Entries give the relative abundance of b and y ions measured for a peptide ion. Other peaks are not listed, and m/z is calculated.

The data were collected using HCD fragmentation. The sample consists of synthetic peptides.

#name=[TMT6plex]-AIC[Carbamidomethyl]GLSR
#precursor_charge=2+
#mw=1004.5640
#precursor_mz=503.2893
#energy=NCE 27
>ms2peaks
175.119 (1.00) <y1>
262.151 (0.09) <y2>
301.207 (0.43) <b1>
414.291 (0.29) <b2>
432.257 (0.11) <y4>
574.322 (0.15) <b3>
592.287 (0.18) <y5>
631.344 (0.47) <b4>
705.371 (0.25) <y6>
744.428 (0.57) <b5>
831.460 (0.38) <b6>
$$$$

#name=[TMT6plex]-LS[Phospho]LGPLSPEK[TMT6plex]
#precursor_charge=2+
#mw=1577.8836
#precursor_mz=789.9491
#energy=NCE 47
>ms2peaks
343.254 (0.71) <b1>
376.276 (0.98) <y1>
450.274 (0.02) <y6++>
505.318 (0.15) <y2>
510.253 (0.03) <b2>
602.371 (1.00) <y3>
680.358 (0.02) <b4>
689.403 (0.43) <y4>
802.487 (0.05) <y5>
899.540 (0.12) <y6>
956.561 (0.09) <y7>
1069.646 (0.02) <y8>
$$$$

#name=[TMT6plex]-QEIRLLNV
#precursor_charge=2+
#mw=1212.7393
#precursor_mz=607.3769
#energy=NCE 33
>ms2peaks
232.129 (0.41) <y2>
345.213 (0.05) <y3>
358.229 (0.41) <b1>
378.732 (0.50) <b4++>
435.274 (0.14) <b5++>
487.271 (1.00) <b2>
491.816 (0.50) <b6++>
548.837 (0.95) <b7++>
600.355 (0.23) <b3>
614.398 (0.09) <y5>
727.482 (0.73) <y6>
856.525 (0.23) <y7>
982.625 (0.05) <b6>
$$$$

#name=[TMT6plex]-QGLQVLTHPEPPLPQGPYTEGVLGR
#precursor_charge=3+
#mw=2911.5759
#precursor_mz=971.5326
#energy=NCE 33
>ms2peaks
175.119 (0.02) <y1>
232.140 (0.01) <y2>
345.224 (0.01) <y3>
358.229 (0.03) <b1>
415.250 (0.01) <b2>
501.314 (0.06) <y5>
528.334 (0.03) <b3>
553.830 (0.14) <b8++>
602.356 (0.02) <b9++>
630.357 (0.01) <y6>
637.330 (0.08) <y12++>
656.393 (0.10) <b4>
666.877 (0.48) <b10++>
693.872 (0.01) <y13++>
715.404 (0.07) <b11++>
731.405 (0.01) <y7>
742.399 (0.01) <y14++>
755.461 (0.12) <b5>
763.930 (0.01) <b12++>
790.925 (1.00) <y15++>
820.472 (0.10) <b13++>
868.545 (0.13) <b6>
903.973 (0.05) <y17++>
933.028 (0.02) <b15++>
961.539 (0.02) <b16++>
969.593 (0.23) <b7>
972.502 (0.05) <y18++>
991.521 (0.03) <y9>
1048.542 (0.06) <y10>
1106.652 (0.12) <b8>
1176.601 (0.01) <y11>
1273.654 (0.19) <y12>
1332.747 (0.09) <b10>
1386.738 (0.01) <y13>
1483.790 (0.04) <y14>
1580.843 (0.14) <y15>
1806.938 (0.02) <y17>
$$$$

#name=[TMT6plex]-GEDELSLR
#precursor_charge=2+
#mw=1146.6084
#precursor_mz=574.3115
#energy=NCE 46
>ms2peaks
175.119 (0.98) <y1>
287.192 (0.09) <b1>
288.203 (0.11) <y2>
375.235 (0.10) <y3>
416.234 (0.16) <b2>
488.319 (0.24) <y4>
531.261 (1.00) <b3>
617.362 (0.36) <y5>
660.304 (0.95) <b4>
732.389 (0.09) <y6>
773.388 (0.23) <b5>
860.420 (0.10) <b6>
861.431 (0.05) <y7>
$$$$

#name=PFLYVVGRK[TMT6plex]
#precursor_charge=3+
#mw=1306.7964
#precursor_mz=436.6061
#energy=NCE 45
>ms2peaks
245.128 (0.40) <b2>
344.737 (0.06) <y4++>
376.276 (1.00) <y1>
394.271 (0.11) <y5++>
475.803 (0.16) <y6++>
532.345 (0.19) <y7++>
589.398 (0.07) <y3>
688.467 (0.11) <y4>
787.535 (0.11) <y5>
950.598 (0.13) <y6>
$$$$

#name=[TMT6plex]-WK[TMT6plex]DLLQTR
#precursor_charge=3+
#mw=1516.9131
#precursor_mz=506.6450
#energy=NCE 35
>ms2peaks
175.119 (0.40) <y1>
276.167 (0.03) <y2>
387.257 (0.03) <b2++>
404.225 (0.03) <y3>
416.250 (0.03) <b1>
444.771 (1.00) <b3++>
501.313 (0.21) <b4++>
517.309 (0.03) <y4>
551.843 (0.05) <y7++>
557.855 (0.14) <b5++>
621.884 (0.11) <b6++>
630.393 (0.14) <y5>
672.408 (0.06) <b7++>
$$$$

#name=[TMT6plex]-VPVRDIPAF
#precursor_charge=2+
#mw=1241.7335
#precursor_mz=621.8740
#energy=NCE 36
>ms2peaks
166.086 (0.04) <y1>
237.123 (0.04) <y2>
329.239 (0.41) <b1>
334.176 (0.19) <y3>
341.234 (0.05) <b4++>
398.748 (0.59) <b5++>
447.260 (0.02) <y4>
455.290 (0.09) <b6++>
503.816 (0.10) <b7++>
539.335 (0.11) <b8++>
796.488 (0.09) <b5>
909.572 (0.04) <b6>
914.509 (1.00) <y8>
1077.662 (0.01) <b8>
$$$$

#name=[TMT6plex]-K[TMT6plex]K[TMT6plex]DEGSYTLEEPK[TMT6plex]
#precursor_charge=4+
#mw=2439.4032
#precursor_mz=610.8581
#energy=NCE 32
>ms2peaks
237.168 (0.33) <y2++>
353.909 (0.06) <b3+++>
376.276 (0.19) <y1>
396.923 (0.04) <b4+++>
444.941 (0.03) <b6+++>
473.328 (1.00) <y2>
499.296 (0.14) <b7+++>
530.360 (0.07) <b3++>
532.978 (0.48) <b8+++>
570.673 (0.27) <b9+++>
594.881 (0.03) <b4++>
602.371 (0.13) <y3>
613.687 (0.52) <b10+++>
656.701 (0.39) <b11+++>
666.908 (0.05) <b6++>
731.414 (0.18) <y4>
748.440 (0.13) <b7++>
798.964 (0.34) <b8++>
844.498 (0.05) <y5>
855.506 (0.17) <b9++>
920.027 (0.25) <b10++>
984.548 (0.15) <b11++>
$$$$

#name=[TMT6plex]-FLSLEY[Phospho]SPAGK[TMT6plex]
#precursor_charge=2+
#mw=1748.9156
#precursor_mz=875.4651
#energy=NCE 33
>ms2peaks
376.276 (0.52) <y1>
377.239 (1.00) <b1>
433.297 (0.77) <y2>
490.323 (0.95) <b2>
504.334 (0.10) <y3>
577.355 (0.69) <b3>
601.387 (0.97) <y4>
688.419 (0.53) <y5>
690.439 (0.42) <b4>
819.481 (0.53) <b5>
931.449 (0.41) <y6>
1060.491 (0.23) <y7>
1062.511 (0.25) <b6>
1149.543 (0.29) <b7>
1173.575 (0.26) <y8>
1260.607 (0.53) <y9>
1317.633 (0.16) <b9>
1373.692 (0.27) <y10>
1374.654 (0.22) <b10>
$$$$

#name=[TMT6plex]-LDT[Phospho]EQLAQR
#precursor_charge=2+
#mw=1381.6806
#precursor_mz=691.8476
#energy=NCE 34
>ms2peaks
175.119 (0.89) <y1>
303.178 (0.18) <y2>
343.254 (0.40) <b1>
374.215 (0.32) <y3>
458.281 (1.00) <b2>
487.299 (0.29) <y4>
615.357 (0.46) <y5>
639.295 (0.04) <b3>
744.400 (0.67) <y6>
768.338 (0.06) <b4>
896.396 (0.20) <b5>
1009.480 (0.08) <b6>
1040.441 (0.02) <y8>
1080.518 (0.06) <b7>
1208.576 (0.05) <b8>
$$$$

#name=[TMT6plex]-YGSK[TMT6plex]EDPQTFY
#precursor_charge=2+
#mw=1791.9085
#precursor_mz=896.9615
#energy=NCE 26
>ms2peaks
329.150 (0.01) <y2>
393.234 (0.02) <b1>
512.297 (0.03) <b5++>
569.811 (1.00) <b6++>
618.337 (0.01) <b7++>
655.309 (0.16) <y5>
682.367 (0.17) <b8++>
732.890 (0.24) <b9++>
806.425 (0.26) <b10++>
894.545 (0.01) <b4>
1023.588 (0.02) <b5>
1138.615 (0.34) <b6>
1363.726 (0.02) <b8>
1400.690 (0.03) <y10>
$$$$

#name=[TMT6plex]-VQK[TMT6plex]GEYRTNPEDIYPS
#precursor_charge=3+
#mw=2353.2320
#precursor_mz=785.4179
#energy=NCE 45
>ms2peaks
203.103 (1.00) <y2>
329.239 (0.15) <b1>
366.166 (0.03) <y3>
407.781 (0.03) <b3++>
436.292 (0.02) <b4++>
457.297 (0.08) <b2>
500.813 (0.12) <b5++>
582.345 (0.04) <b6++>
660.395 (0.02) <b7++>
710.919 (0.01) <b8++>
767.941 (0.04) <b9++>
814.555 (0.02) <b3>
816.467 (0.01) <b10++>
880.988 (0.06) <b11++>
938.502 (0.25) <b12++>
1000.619 (0.03) <b5>
1163.682 (0.01) <b6>
$$$$